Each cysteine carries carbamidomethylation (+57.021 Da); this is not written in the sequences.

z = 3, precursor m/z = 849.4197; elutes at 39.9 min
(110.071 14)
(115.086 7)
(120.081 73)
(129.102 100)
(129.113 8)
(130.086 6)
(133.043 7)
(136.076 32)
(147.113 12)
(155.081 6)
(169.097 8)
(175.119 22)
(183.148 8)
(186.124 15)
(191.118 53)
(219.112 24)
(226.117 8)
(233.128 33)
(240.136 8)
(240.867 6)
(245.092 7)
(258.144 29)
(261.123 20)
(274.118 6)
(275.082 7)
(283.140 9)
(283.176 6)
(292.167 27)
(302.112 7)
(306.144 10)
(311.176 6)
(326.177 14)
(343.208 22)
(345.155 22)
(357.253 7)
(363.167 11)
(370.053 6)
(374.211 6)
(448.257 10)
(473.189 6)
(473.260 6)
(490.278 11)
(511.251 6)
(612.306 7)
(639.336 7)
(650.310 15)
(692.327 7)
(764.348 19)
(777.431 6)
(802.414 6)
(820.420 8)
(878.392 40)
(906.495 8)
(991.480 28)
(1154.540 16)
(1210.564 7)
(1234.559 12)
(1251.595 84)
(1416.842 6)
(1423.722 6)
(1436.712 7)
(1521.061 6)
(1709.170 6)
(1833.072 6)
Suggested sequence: AFSGIYKLDDGKPYLNNCFPAR
Match probability: 0.99
Modified residues: only the fixed ones
Elemental formula: C116H172N30O33S
Theoretical neutral mass: 2545.2424 Da
Error: -2.0 ppm
Matched intensity: 68%
Bonds covered: 13 of 21
Annotation: 120.081 = imm(F), 129.113 = imm(R), 133.043 = imm(C(cam)), 136.076 = imm(Y), 169.097 = int. PA, 175.119 = y(1), 186.124 = int. GK, 191.118 = a(2), 219.112 = b(2), 233.128 = int. PY-CO, 240.136 = int. SGI-H2O, 258.144 = int. SGI, 261.123 = int. PY, 275.082 = int. NC, 283.176 = int. GKP, 292.167 = int. YK, 306.144 = b(3), 326.177 = y(3)-NH3, 343.208 = y(3), 345.155 = b(4)-H2O, 363.167 = b(4), 490.278 = y(4), 639.336 = b(12)-H2O++, 650.310 = y(5), 764.348 = y(6), 878.392 = y(7), 991.480 = y(8), 1154.540 = y(9), 1234.559 = y(10)-NH3, 1251.595 = y(10), 1436.712 = y(12)

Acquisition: Conditions of this sample: run type: standard. Fragmentation mode: HCD. Material: synthetic peptides.